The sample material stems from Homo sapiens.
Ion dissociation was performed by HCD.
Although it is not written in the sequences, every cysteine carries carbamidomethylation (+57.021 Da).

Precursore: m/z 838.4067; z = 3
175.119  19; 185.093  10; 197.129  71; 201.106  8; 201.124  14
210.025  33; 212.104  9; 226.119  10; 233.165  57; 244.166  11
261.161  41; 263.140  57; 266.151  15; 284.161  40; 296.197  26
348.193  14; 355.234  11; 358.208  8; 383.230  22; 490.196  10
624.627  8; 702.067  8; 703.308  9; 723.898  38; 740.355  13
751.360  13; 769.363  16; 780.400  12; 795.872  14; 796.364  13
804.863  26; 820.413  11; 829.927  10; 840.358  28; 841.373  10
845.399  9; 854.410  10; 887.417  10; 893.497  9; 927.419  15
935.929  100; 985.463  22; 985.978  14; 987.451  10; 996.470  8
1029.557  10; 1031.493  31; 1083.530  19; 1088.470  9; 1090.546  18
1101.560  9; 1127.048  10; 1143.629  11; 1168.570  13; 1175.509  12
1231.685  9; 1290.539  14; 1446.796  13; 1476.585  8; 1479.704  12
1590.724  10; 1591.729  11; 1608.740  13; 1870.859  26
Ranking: {"FLSPVVPNYDNVHPNYHKEPF": "90%"}
Modified residues: none
Theoretical neutral mass: 2512.2175 Da
Mass error: -7.7 ppm
Explained intensity: 48%
Protein's organism: Homo sapiens
Precursor neutral mass: 2512.198 Da
Order taken from the database: F1-L2, P4-V5, N8-V12, P14-N15, Y16-E19, P20-F21
Interpreted peaks: 233.165 a2 | 261.161 b2 | 263.140 y2 | 266.151 int. SPV-H2O | 284.161 int. SPV | 296.197 int. PVV | 348.193 b3 | 383.230 int. SPVV | 490.196 int. PNYD | 703.308 int. PNYDNV | 769.363 int. PNYHKE | 820.413 y6 | 887.417 y14^2 | 927.419 y15-NH3^2 | 935.929 y15^2 | 985.463 y16^2 | 1031.493 y8 | 1083.530 y18^2 | 1127.048 y19^2 | 1168.570 y9 | 1870.859 y15